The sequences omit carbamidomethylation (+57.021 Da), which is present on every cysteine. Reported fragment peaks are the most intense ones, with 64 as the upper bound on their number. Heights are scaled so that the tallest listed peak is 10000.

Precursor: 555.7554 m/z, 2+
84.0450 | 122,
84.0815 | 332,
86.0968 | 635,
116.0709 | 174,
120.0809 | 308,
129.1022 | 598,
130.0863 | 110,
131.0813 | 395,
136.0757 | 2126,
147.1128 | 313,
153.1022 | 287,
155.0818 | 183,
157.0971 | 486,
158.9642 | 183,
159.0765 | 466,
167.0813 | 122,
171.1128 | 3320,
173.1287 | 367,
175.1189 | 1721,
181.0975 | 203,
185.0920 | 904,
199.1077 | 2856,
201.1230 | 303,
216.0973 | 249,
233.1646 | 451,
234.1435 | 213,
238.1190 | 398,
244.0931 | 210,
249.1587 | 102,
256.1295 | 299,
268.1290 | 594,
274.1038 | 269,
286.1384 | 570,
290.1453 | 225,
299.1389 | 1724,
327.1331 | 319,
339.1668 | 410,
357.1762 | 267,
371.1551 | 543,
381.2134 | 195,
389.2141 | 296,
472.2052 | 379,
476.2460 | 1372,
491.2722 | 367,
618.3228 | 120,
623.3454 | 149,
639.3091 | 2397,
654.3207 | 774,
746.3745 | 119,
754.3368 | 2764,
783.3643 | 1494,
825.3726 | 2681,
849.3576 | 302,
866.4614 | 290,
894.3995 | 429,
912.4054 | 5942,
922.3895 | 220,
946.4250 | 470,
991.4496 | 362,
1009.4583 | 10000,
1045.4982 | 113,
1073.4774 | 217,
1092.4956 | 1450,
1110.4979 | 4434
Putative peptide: TPSADYSVDR, 0.99
Modifications: none | Theoretical neutral mass: 1109.4989 Da | Share of listed intensity explained: 78% | Bond coverage: 9 of 9 | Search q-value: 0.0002 | Precursor neutral mass: 1109.496 Da | Residues whose order the peaks leave open: none
Interpreted peaks: 1009.4583 (y(9)), 912.4054 (y(8)), 1110.4979 (parent), 171.1128 (a(2)), 199.1077 (b(2)), 754.3368 (y(6)), 825.3726 (y(7)), 639.3091 (y(5)), 136.0757 (imm Y), 175.1189 (y(1)), 476.2460 (y(4)), 185.0920 (int PS), 268.1290 (b(3)-H2O), 286.1384 (b(3)), 371.1551 (int PSAD), 157.0971 (int PS-CO), 159.0765 (int SA), 894.3995 (y(8)-H2O), 339.1668 (b(4)-H2O), 238.1190 (int PSA-H2O), 131.0813 (int SA-CO), 472.2052 (b(5)), 991.4496 (y(9)-H2O), 256.1295 (int PSA), 389.2141 (y(3)), 274.1038 (int SAD), 357.1762 (b(4)), 290.1453 (y(2)), 181.0975 (b(2)-H2O), 167.0813 (int PS-H2O)

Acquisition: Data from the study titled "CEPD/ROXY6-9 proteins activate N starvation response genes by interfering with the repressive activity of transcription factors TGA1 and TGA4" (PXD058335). Organism(s): Arabidopsis thaliana. Proteins were subjected to digestion with trypsin. Spectra were acquired on Q Exactive HF. These are deconvoluted peaks, so an ion of higher charge, the precursor included, can appear at its 1+ m/z.